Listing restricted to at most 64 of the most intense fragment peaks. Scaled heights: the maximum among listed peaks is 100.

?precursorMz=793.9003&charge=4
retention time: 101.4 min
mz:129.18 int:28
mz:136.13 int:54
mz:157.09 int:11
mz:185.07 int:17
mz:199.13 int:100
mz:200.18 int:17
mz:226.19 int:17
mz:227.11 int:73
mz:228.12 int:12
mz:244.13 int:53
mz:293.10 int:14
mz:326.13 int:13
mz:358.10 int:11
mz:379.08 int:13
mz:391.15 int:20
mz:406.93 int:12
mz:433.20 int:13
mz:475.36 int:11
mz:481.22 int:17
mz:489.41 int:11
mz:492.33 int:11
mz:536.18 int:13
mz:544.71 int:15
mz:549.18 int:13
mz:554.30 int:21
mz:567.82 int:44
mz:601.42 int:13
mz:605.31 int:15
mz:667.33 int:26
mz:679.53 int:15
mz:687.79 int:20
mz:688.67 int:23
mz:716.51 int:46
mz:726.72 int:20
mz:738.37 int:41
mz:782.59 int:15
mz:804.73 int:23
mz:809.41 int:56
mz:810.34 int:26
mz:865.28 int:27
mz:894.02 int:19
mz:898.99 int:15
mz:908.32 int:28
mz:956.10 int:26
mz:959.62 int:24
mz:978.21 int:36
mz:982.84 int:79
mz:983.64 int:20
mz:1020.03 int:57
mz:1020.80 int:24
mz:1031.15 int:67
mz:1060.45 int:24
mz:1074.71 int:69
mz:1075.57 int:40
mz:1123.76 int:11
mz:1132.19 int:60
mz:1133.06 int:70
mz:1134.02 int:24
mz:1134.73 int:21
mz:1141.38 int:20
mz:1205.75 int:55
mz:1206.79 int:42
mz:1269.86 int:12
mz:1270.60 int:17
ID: SQHQGPDDIYLDDLKALEPEVAALYFPK
Assignment confidence: 0.99
Formula: C145H218N34O46
Error: -1.4 ppm
Share of listed intensity explained: 36%
Bonds covered: 13 of 27
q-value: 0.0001
Protein match: Phosphatidate phosphatase LPIN2 (Lpin2, Q99PI5)
Position in protein: 392-419
Observed mass: 3171.572 Da
Peak identities:
227.11: y2-NH3
1133.06: b20(2+)
1020.03: b18(2+)
809.41: y7
136.13: immonium Y
244.13: y2
567.82: y10(2+)
738.37: y6
865.28: b8
667.33: y5
810.34: y7+i
554.30: y4
391.15: y3
1141.38: b10
481.22: b4
226.19: y2-H2O
898.99: b16(2+)
433.20: b8(2+)
536.18: y4-H2O
1269.86: y22(2+)

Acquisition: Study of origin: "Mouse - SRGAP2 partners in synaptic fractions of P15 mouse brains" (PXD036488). Taxonomy: Mus musculus. For digestion, trypsin was used. Instrument: Orbitrap Fusion; fragmentation: HCD. Fragment m/z values are accurate only to about 0.5.